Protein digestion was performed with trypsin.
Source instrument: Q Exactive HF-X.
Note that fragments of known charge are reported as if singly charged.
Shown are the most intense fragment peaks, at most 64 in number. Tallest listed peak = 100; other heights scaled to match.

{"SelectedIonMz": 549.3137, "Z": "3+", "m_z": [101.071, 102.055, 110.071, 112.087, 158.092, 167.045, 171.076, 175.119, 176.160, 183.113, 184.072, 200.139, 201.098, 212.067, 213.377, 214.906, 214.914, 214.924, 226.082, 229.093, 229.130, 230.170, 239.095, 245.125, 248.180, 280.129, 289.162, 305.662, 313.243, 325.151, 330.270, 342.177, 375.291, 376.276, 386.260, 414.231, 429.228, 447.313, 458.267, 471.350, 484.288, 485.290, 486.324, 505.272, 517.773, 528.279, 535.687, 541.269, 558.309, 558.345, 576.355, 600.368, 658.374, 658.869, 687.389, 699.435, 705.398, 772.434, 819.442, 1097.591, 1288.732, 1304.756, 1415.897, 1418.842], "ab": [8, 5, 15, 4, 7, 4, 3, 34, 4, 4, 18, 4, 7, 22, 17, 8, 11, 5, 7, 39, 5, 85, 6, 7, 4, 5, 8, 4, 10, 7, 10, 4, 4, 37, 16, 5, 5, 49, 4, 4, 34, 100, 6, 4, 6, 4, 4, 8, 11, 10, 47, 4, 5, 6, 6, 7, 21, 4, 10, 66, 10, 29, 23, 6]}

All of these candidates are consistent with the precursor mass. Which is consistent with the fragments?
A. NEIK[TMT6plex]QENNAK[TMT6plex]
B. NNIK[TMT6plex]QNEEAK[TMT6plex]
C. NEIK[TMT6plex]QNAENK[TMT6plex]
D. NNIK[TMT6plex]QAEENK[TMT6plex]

B
Totals of matched b and y ions: 2 for A, 9 for B, 1 for C and 6 for D.

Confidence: 0.99
Matched peaks: 101.071 -> Q immonium, 102.055 -> E immonium, 201.098 -> a2, 212.067 -> b2-NH3, 229.093 -> b2, 230.170 -> whole tag, 325.151 -> b3-NH3, 342.177 -> b3, 376.276 -> y1, 447.313 -> y2, 558.345 -> y3-H2O, 576.355 -> y3, 600.368 -> internal K[TMT6plex]QN, 687.389 -> y4-H2O, 699.435 -> b4, 705.398 -> y4, 819.442 -> y5, 1304.756 -> y7